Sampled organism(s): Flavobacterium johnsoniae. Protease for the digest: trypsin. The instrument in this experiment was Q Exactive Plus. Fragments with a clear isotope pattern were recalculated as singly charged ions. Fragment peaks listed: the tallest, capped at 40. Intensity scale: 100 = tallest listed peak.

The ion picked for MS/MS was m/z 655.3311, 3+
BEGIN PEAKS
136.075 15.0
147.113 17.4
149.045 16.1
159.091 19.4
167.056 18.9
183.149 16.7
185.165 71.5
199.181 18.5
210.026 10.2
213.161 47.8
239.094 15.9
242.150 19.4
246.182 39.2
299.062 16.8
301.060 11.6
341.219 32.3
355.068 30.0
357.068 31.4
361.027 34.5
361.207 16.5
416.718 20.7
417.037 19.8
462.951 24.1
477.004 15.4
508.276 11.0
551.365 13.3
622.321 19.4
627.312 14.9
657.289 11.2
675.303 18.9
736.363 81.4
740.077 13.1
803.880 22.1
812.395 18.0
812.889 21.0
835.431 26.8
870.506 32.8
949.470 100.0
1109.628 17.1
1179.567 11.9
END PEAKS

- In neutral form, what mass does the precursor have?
  1962.971 Da = 3 × (m/z − 1.00728).

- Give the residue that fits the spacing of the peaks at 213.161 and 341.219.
  Here the gap is 128.058, a match for glutamine (Q) with its residue mass of 128.059.

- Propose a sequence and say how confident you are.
  VLQPLSM(ox)TENVNNFDVK
Reliability: 0.99
Next best: none

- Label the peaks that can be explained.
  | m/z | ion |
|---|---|
| 147.113 | y1 |
| 185.165 | a2 |
| 213.161 | b2 |
| 242.150 | LQ internal |
| 246.182 | y2 |
| 341.219 | b3 |
| 361.207 | y3 |
| 508.276 | y4 |
| 551.365 | b5 |
| 622.321 | y5 |
| 675.303 | PLSM(ox)TE internal |
| 736.363 | y6 |
| 803.880 | y14-NH3(2+) |
| 812.395 | y14(2+) |
| 835.431 | y7 |
| 949.470 | y8 |
| 1179.567 | y10 |

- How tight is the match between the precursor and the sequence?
  m/z calculated: 655.3313. Resulting error: -0.3 ppm.

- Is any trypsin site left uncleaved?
  Zero missed sites.